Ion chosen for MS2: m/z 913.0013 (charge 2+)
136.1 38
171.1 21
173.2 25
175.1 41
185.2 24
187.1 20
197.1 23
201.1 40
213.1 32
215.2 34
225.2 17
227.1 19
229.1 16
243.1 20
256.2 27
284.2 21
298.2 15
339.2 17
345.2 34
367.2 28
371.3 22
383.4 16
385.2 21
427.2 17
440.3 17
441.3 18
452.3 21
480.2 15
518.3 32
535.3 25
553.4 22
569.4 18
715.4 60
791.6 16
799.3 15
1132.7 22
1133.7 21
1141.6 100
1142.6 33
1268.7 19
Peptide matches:
1. GILTISVPVTEPEAAAEK 0.90
Mods: none
Molecular formula: C81H137N19O28
Monoisotopic mass: 1823.9880 Da
Mass error: +0.0 ppm
Protein: Heat shock protein hspX (hspX, I7FFV0)
Protein's organism: Mycolicibacterium smegmatis
Residues whose order the peaks leave open: G1-I2, I5-V7, P8-E11, P12-K18
Annotated peaks:
136.1 38 ?
171.1 21 b2
173.2 25 ?
175.1 41 ?
185.2 24 ?
187.1 20 ?
197.1 23 ?
201.1 40 ?
213.1 32 ?
215.2 34 ?
225.2 17 ?
227.1 19 ?
229.1 16 ?
243.1 20 ?
256.2 27 a3
284.2 21 b3
298.2 15 ?
339.2 17 ?
345.2 34 ?
367.2 28 b4-H2O
371.3 22 ?
383.4 16 ?
385.2 21 b4
427.2 17 ?
440.3 17 ?
441.3 18 ?
452.3 21 ?
480.2 15 b5-H2O
518.3 32 ?
535.3 25 ?
553.4 22 ?
569.4 18 ?
715.4 60 y7
791.6 16 ?
799.3 15 ?
1132.7 22 ?
1133.7 21 ?
1141.6 100 y11
1142.6 33 y11 M+1
1268.7 19 ?

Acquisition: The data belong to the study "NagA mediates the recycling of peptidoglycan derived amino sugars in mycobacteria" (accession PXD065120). The sample under study is from Mycolicibacterium smegmatis. Conditions of this sample: material: whole cells; medium: Middlebrook 7H9; time: mid-exponential phase (OD600 0.8); genotype: wild type. The peptides come from proteins digested with trypsin. Measured on Orbitrap Fusion. Low-resolution MS/MS; allow 0.5 m/z on fragment masses.